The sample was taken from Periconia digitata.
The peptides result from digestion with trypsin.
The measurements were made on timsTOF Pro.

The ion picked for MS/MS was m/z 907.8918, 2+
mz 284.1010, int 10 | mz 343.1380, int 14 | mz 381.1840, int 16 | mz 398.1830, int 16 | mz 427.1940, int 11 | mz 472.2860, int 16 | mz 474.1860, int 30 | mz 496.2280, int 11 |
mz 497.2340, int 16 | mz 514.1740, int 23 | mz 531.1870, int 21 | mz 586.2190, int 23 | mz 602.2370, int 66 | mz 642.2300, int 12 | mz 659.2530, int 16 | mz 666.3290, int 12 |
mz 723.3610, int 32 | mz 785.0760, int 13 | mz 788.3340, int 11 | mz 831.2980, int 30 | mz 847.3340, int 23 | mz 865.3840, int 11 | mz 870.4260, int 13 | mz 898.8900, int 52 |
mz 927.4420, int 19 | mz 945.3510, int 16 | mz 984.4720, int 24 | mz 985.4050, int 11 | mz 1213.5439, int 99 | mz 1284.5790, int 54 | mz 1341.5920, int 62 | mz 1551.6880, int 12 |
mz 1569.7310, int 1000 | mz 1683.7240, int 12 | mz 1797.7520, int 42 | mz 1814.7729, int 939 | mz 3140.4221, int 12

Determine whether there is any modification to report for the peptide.
No modification to report.

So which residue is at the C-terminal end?
K, lysine.

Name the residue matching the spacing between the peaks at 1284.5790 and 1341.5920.
Observed 57.0130, residue mass 57.0215, matched to glycine (G).

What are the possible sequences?
MNPMGAGGDGGFGGIDFSK [99%]

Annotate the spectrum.
343.14 -> b3, 474.19 -> b4, 496.23 -> y4, 514.17 -> b5-NH3, 602.24 -> b6, 642.23 -> b7-NH3, 659.25 -> b7, 666.33 -> y6, 723.36 -> y7, 831.30 -> b9, 870.43 -> y8, 898.89 -> precursor-H2O^2, 927.44 -> y9, 945.35 -> b11, 984.47 -> y10, 1213.54 -> y13, 1284.58 -> y14, 1341.59 -> y15, 1551.69 -> y17-H2O, 1683.72 -> y18, 1814.77 -> precursor

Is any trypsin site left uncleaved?
Missed sites: 0.

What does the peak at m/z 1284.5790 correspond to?
m/z 1284.5790 is y14: the last 14 residues (AGGDGGFGGIDFSK), charge 1+.

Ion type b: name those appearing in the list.
b3, b4, b6, b7, b9 and b11.